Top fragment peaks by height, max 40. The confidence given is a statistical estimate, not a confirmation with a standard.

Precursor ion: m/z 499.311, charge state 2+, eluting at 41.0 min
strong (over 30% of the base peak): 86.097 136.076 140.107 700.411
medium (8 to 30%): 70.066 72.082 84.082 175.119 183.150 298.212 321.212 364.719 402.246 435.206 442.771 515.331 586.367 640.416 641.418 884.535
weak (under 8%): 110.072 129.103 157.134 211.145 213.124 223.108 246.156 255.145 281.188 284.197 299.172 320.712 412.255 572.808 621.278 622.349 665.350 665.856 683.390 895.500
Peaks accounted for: 175.119 = y1+, 246.156 = y2+, 402.246 = y4+, 515.331 = y5+, 586.367 = y6+, 700.411 = y7+, 884.535 = y8+, 442.771 = y8++, 298.212 = b2+, 412.255 = b3+, 683.390 = y7-NH3+, 281.188 = b2-NH3+, 299.172 = int. K[+56.0262]N, 72.082 = Imm-V, 86.097 = Imm-L/I
Leading candidate: IK[+56.0262]NAIGVAR
Confidence: fairly confident, 90%
Molecular formula: C44H80N14O12 | Explained intensity: 52% | Backbone bonds with an ion: 7 of 8 | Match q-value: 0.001 | Protein: N(4)-(beta-N-acetylglucosaminyl)-L-asparaginase (AGA, P20933) | Protein positions: 108-116 | Precursor neutral mass: 996.607 Da

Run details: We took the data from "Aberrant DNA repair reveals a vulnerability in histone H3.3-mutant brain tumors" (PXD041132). The sample was prepared from Homo sapiens. Total extracts run on SDS-PAGE; histone and SNAP-H3.3 bands excised, propionylated, trypsin digested, C8 StageTip cleaned; C18 nanoLC 50-min gradient, Q Exactive HF DDA top10. Experimental condition: strain: U2OS; material: cells (histone gel bands from total extract). Protease: trypsin. Spectra from Q Exactive HF, fragmentation method HCD.